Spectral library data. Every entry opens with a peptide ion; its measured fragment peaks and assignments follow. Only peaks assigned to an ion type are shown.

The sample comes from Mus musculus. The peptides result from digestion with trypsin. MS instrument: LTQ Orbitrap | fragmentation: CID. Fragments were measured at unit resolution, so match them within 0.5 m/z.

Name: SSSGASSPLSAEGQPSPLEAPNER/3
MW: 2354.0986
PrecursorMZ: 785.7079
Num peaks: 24
463.4 470 y(8)++
477.2 157 b(6)
515.4 370 y(4)
555.4 999 y(10)++
564.3 161 b(7)
586.4 900 y(5)
647.9 262 y(12)++
672.6 280 b(15)++
712.5 331 y(13)++
748.0 147 y(14)++
861.6 314 b(10)
885.7 491 b(19)++
896.8 962 y(17)++
921.3 291 b(20)++
925.5 645 y(8)
926.6 170 y(8) 13C
932.5 294 b(11)
940.1 332 y(18)++
1012.6 177 y(9)
1061.6 262 b(12)
1109.6 647 y(10)
1246.7 533 b(14)
1247.7 201 b(14) 13C
1430.7 209 b(16)
Posterior probability: 99%